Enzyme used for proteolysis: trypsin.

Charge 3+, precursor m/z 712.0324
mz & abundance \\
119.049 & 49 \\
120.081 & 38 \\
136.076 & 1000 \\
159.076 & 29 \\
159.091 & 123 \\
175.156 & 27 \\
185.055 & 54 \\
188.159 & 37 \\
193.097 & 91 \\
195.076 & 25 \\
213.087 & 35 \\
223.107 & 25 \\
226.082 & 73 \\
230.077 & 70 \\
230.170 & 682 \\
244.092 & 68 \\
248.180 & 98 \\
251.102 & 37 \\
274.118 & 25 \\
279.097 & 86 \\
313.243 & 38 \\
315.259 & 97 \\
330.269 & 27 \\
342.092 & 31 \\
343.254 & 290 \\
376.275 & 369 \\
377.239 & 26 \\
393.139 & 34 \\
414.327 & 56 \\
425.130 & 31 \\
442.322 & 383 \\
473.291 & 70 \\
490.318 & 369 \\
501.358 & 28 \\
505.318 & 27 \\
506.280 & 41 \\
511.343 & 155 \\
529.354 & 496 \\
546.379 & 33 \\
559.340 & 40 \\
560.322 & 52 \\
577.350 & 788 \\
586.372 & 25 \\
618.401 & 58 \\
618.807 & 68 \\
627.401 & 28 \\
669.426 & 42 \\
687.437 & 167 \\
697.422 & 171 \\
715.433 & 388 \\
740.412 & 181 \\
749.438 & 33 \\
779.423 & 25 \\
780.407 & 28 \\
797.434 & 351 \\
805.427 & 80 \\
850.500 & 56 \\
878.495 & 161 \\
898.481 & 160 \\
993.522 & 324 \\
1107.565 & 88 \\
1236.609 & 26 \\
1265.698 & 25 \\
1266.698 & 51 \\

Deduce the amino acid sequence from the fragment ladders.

A precursor at m/z 712.0324 with charge 3+ means a neutral mass of 2133.075 Da.

y series | from C-terminus | start H2O + H+ (19.018):
y1 376.275: +357.257 = K(+229.16)
y2 490.318: +114.043 = N
y3 577.350: +87.032 = S
y4 740.412: +163.062 = Y
y5 797.434: +57.022 = G
y6 898.481: +101.047 = T
Whole peptide (MH+) minus the last y ion: 1235.60 = a gap, not read here

b-ion ladder, read starting at the N-terminus, from a single proton (1.007):
b1 343.254: +342.247 = L/I with the terminal +229.16
b2 442.322: +99.068 = V
b3 529.354: +87.032 = S
b4 715.433: +186.079 = W
b5 878.495: +163.062 = Y
b6 993.522: +115.027 = D
b7 1107.565: +114.043 = N
b8 1236.609: +129.044 = E

Matched to [+229.1629]-LVSWYDNETGYSNK[+229.1629], 2133.078 Da calc. These steps cannot tell L from I.

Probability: 0.99
Assignments: Imm-Y 136.076, TG internal 159.076, Imm-W 159.091, YS-CO internal 223.107, NE-H2O internal 226.082, DN internal 230.077, cleaved tag 230.170, NE internal 244.092, YS internal 251.102, SW internal 274.118, YD internal 279.097, a1 315.259, b1 343.254, y1 376.275, YDN internal 393.139, a2 414.327, b2 442.322, y2-NH3 473.291, y2 490.318, a3 501.358, b3-H2O 511.343, b3 529.354, y3-H2O 559.340, y3-NH3 560.322, y3 577.350, a4 687.437, b4-H2O 697.422, b4 715.433, y4 740.412, y5-H2O 779.423, y5-NH3 780.407, y5 797.434, a5 850.500, b5 878.495, y6 898.481, b6 993.522, b7 1107.565, b8 1236.609